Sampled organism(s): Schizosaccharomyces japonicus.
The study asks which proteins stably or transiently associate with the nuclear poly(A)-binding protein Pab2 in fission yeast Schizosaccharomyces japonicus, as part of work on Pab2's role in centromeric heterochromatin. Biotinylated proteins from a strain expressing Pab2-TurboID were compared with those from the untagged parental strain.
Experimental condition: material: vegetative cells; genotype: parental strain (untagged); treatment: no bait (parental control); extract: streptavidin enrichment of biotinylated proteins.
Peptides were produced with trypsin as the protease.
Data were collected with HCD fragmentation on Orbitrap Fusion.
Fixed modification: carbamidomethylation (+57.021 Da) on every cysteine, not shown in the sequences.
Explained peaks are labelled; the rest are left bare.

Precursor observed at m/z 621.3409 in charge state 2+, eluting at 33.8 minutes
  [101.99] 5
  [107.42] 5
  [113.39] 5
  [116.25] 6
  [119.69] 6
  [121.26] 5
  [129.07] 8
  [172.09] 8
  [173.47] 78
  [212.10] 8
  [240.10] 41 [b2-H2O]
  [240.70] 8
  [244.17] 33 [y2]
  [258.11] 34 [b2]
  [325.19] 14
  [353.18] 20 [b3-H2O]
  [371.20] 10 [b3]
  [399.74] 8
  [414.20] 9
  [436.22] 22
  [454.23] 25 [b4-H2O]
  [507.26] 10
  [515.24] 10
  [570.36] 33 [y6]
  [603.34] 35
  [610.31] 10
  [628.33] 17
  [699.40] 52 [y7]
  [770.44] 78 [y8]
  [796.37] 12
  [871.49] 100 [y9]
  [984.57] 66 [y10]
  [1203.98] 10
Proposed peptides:
  EQLTAEAAALPK (0.99)
Mass error: +0.7 ppm | Bonds covered: 6 of 11 | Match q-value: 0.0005 | Organism: Schizosaccharomyces japonicus